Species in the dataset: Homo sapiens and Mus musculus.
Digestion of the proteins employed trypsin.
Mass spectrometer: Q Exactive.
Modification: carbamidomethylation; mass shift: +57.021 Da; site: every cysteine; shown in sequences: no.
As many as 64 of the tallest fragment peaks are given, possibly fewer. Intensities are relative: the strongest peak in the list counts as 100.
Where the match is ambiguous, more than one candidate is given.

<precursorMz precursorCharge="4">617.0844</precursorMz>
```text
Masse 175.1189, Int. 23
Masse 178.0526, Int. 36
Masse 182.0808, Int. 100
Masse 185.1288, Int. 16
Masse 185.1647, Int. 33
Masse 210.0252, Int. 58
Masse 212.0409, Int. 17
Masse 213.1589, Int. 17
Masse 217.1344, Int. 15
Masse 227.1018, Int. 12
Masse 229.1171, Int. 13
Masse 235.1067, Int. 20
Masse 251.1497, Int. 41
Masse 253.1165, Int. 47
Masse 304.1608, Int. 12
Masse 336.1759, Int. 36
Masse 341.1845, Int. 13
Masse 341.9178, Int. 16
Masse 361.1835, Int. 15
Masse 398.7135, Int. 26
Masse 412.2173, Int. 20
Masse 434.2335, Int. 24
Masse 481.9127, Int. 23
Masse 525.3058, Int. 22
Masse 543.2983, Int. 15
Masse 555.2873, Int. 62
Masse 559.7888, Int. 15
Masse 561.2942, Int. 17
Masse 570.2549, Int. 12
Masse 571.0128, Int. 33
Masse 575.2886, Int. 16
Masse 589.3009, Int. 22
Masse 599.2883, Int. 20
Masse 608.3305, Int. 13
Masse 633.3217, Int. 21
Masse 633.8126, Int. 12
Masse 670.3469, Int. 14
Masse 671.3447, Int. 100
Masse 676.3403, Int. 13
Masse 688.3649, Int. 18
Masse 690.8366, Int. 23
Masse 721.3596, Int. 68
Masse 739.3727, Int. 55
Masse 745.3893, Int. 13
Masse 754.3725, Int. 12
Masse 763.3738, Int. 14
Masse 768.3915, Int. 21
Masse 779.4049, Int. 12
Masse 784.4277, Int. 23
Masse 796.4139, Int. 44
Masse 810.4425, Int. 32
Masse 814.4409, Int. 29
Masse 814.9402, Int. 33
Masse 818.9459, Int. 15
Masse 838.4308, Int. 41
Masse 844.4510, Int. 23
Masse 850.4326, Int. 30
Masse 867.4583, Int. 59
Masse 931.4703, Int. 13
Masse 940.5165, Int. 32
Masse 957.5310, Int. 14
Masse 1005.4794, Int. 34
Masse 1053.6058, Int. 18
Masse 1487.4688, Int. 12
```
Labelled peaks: 175.1189: y1+ +R | 361.1835: y3+ +EG | 671.3447: y6+ +PNV | 336.1759: y6++ | 784.4277: y7+ +I | 940.5165: y9+ +GV | 1053.6058: y10+ +L | 814.4409: y15++ | 543.2983: y15+++ | 555.2873: b5+ | 739.3727: b7+ +PS | 838.4308: b8+ +V | 599.2883: b11++ +PFD | 561.2942: b16+++ | 745.3893: b21+++ | 721.3596: b7-H2O+ | 633.8126: b12-H2O++ | 810.4425: a8+ | 688.3649: PFDSKL internal | 814.9402: y15++ 13C
First choice: SRPVDPSVPFDSKLGVIPNVEGR, 99%
Chemical formula: C109H177N31O34
Monoisotopic mass: 2464.3074 Da
Precursor error: +0.4 ppm
Intensity explained: 38%
Protein: NADPH:adrenodoxin oxidoreductase, mitochondrial (FDXR, P22570)
Location: 364-386
Species: Homo sapiens
Residues the ladder does not order: S1-D5, P6-S7, P9-D11, S12-K13, G15-V16, P18-V20